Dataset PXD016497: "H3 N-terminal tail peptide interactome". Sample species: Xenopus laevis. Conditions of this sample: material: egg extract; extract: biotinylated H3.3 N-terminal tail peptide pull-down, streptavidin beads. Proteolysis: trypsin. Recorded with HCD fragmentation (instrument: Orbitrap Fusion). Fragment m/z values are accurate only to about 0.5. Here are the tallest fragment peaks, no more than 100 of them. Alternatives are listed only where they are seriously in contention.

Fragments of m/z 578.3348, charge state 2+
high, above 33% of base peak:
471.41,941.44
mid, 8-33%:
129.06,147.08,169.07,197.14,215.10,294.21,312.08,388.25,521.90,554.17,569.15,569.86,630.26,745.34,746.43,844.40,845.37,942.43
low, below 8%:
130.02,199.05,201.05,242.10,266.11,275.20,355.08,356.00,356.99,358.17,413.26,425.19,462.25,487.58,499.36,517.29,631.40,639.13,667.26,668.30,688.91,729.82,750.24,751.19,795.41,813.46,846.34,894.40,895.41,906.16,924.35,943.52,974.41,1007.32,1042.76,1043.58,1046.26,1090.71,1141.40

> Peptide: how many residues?
It contains 10 residues.

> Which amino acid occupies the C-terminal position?
That is lysine (K).

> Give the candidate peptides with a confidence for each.
(+42.01)-ATPVDLELKK
Est. probability: 99%

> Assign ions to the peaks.
129.06 -> y1-18; 147.08 -> y1; 197.14 -> b2-18; 215.10 -> b2; 275.20 -> y2; 294.21 -> b3-18; 312.08 -> b3; 388.25 -> y3; 471.41 -> y8^2; 517.29 -> y4; 521.90 -> y9^2; 569.15 -> parent-18^2; 630.26 -> y5; 639.13 -> b6; 745.34 -> y6; 746.43 -> y6 M+1; 750.24 -> b7-18; 844.40 -> y7; 941.44 -> y8; 942.43 -> y8 M+1

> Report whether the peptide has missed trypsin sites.
Number missed: 1, directly after K9.